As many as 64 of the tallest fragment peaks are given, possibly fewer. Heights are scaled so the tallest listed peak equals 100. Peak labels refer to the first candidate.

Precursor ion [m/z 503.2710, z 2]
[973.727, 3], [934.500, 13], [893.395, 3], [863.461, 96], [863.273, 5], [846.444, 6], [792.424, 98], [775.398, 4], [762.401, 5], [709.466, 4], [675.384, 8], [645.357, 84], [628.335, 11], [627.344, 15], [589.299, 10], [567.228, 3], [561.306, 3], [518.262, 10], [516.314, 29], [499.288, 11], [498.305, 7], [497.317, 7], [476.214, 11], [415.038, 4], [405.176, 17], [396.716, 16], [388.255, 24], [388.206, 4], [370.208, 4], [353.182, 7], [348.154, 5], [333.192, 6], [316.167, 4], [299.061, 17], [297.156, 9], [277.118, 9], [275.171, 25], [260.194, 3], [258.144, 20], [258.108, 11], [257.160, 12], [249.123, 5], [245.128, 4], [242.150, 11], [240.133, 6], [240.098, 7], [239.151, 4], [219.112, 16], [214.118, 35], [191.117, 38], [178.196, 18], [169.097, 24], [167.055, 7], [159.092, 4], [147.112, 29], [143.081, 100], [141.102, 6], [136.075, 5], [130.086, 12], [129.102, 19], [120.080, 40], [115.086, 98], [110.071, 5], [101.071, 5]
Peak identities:
mz,ion
143.08,b2
115.09,a2
792.42,y6
863.46,y7
645.36,y5
120.08,F immonium
191.12,int(AF-CO)
214.12,b3
147.11,y1
516.31,y4
275.17,y2
388.26,y3
258.14,y2-NH3
129.10,y1-H2O
405.18,int(FEQ)
219.11,int(AF)
396.72,y6++
627.34,y5-H2O
934.50,y8
130.09,y1-NH3
257.16,y2-H2O
499.29,y4-NH3
242.15,int(QL)
476.21,int(AFEQ)
628.34,y5-NH3
258.11,int(EQ)
518.26,int(FEQL)
277.12,int(FE)
240.10,int(EQ-H2O)
498.31,y4-H2O
348.15,int(AFE)
101.07,Q immonium
249.12,int(FE-CO)
370.21,int(QLQ)
775.40,y6-NH3
388.21,y6-NH3++
Candidates, best first:
- AAAFEQLQK (confident, 99%)
Modifications: none | Formula: C45H72N12O14 | Monoisotopic mass: 1004.5291 Da | Mass error: -1.6 ppm | Matched intensity: 83% | Backbone bonds with an ion: 8 of 8 | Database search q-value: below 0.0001 | Protein match: Mitochondrial import receptor subunit TOM70 (TOMM70, O94826) | Location: 160-168

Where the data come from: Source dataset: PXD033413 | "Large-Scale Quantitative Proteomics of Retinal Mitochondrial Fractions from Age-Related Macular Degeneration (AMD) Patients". The sample under study is from Homo sapiens. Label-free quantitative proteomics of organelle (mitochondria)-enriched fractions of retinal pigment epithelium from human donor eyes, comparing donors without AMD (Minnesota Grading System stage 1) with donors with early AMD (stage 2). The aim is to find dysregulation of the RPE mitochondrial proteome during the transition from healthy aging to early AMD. The sample: material: retinal pigment epithelium, organelle-enriched fraction; clinical group: no AMD (Minnesota Grading System stage 1). The proteins underwent trypsin digestion. The peptides were measured on Orbitrap Fusion Lumos.